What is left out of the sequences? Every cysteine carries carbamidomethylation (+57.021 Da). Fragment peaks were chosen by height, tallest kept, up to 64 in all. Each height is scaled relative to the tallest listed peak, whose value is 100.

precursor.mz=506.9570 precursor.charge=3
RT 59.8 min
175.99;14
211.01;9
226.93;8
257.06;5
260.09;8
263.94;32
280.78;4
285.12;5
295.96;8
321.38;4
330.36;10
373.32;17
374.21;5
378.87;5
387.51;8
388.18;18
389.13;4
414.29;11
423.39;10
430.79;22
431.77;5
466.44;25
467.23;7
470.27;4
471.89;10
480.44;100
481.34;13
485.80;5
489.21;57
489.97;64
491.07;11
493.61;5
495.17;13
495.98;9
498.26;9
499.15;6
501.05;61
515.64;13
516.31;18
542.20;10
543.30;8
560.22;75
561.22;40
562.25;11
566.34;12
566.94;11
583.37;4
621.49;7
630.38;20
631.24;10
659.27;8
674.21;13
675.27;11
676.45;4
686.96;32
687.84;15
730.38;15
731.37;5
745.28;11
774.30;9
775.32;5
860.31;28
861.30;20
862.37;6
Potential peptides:
* KGDLFLADVATQLK [near certain, 99%]
Modifications: none
Calculated monoisotopic mass: 1517.8453 Da
Precursor error: +2.5 ppm
Backbone bonds with an ion: 8 of 13
Observed mass: 1517.849 Da
Residues whose order the peaks leave open: K1-L6
Peak annotations: y2 = 260.09, y6++ = 330.36, b7++ = 373.32, y3 = 388.18, y3 M+1 = 389.13, b4 or y8-H2O++ = 414.29, y8++ = 423.39, b8++ = 430.79, b9++ = 480.44, y4 = 489.21, prec-H2O+++ = 501.05, b10++ = 515.64, y5-H2O = 542.20, y5 = 560.22, b11++ = 566.34, b12++ = 630.38, y6 = 659.27, b6 = 674.21, b13++ = 686.96, b7 = 745.28, y7 = 774.30, y7 M+1 = 775.32, b8 = 860.31, b8 M+1 = 861.30

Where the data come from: The digest was prepared with trypsin. The spectra were recorded with CID fragmentation. Expect fragment mass errors of up to 0.5 m/z.